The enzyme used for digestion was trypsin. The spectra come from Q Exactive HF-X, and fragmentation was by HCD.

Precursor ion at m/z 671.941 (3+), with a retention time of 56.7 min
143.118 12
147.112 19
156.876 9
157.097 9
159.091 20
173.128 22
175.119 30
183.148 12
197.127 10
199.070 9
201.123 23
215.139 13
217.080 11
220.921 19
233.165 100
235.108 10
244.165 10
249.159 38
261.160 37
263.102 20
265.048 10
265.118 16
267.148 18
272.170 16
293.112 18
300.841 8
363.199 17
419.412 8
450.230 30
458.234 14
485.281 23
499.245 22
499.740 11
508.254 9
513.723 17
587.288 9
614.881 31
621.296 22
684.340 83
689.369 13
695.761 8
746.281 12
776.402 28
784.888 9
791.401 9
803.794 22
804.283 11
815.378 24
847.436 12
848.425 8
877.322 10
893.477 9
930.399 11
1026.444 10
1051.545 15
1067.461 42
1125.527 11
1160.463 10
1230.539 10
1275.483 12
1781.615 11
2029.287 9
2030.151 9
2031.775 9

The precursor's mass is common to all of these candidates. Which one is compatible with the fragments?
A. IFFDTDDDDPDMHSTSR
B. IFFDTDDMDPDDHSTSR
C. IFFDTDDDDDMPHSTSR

C fits best. b and y ions that find a matching peak: 12 for A, 11 for B and 14 for C.

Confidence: high
Interpreted peaks: {"233.165": "a2+", "684.340": "y6+", "261.160": "b2+", "175.119": "y1+", "450.230": "y4+", "815.378": "y7+", "803.794": "y14++", "363.199": "y3+", "1275.483": "y11+", "746.281": "y13++", "930.399": "y8+", "1160.463": "y10+", "877.322": "y15++", "587.288": "y5+", "695.761": "y12++"}